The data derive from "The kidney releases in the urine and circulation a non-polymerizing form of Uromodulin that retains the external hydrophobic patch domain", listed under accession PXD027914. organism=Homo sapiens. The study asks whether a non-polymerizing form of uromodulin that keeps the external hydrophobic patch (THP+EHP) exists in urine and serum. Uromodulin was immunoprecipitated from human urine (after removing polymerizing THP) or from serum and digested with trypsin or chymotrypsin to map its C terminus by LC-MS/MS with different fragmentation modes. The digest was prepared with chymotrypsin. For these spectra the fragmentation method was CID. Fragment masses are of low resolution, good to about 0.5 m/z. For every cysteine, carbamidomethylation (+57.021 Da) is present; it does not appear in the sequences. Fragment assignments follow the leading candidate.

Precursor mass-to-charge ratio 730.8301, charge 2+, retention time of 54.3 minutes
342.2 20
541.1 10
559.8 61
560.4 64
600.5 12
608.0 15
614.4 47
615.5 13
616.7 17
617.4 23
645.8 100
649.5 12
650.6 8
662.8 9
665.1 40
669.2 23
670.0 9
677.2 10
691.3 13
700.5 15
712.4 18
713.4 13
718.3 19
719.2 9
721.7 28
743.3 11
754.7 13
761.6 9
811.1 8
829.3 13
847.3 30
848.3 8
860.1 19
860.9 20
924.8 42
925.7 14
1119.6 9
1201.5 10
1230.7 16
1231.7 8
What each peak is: 614.4 y5, 743.3 y6, 718.3 b6, 847.3 b7, 1201.5 b10, 829.3 b7-H2O, 721.7 precursor-H2O²⁺, 615.5 y5 M+1, 719.2 b6 M+1, 848.3 b7 M+1
Ranked matches:
- AEDDTWEPEQKL | 90%
Modifications: none
Precursor mass error: -0.7 ppm
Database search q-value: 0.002
Protein: Pro-epidermal growth factor (EGF, P01133)
Position in protein: 306-317